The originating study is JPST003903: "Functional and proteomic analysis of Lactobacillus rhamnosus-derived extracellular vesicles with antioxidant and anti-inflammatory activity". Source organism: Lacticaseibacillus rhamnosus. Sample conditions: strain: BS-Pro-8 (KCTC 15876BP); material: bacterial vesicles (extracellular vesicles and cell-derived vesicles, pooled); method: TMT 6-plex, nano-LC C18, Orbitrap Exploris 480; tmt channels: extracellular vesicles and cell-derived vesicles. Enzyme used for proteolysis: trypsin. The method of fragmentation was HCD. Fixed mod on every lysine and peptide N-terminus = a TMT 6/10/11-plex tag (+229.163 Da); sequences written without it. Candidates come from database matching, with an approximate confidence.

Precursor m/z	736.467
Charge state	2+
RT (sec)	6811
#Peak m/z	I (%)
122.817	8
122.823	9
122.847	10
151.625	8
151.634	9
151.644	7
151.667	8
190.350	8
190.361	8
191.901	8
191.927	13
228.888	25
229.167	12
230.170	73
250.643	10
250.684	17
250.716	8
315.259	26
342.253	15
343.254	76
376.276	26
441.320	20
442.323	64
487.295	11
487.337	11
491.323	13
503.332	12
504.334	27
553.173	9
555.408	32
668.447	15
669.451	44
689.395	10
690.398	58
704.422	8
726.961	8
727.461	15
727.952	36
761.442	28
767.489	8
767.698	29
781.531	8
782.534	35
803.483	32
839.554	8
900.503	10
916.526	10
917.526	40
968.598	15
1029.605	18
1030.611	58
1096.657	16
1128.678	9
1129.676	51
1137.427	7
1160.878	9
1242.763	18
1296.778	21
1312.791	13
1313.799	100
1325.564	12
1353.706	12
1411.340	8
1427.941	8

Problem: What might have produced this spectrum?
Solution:
* LVLNIGEQK | 99%

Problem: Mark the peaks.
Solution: 230.170 tag ion | 315.259 a1 | 343.254 b1 | 376.276 y1 | 442.323 b2 | 504.334 y2 | 555.408 b3 | 669.451 b4 | 690.398 y4 | 727.461 prec-18^2 | 727.952 prec-17^2 | 782.534 b5 | 803.483 y5 | 839.554 b6 | 900.503 y6-17 | 917.526 y6 | 968.598 b7 | 1030.611 y7 | 1096.657 b8 | 1129.676 y8

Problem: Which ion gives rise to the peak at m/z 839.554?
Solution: mz=839.554; ion=b6; description=the first 6 residues (LVLNIG), charge 1+

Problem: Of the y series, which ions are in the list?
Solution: y1, y2, y4, y5, y6, y7 and y8.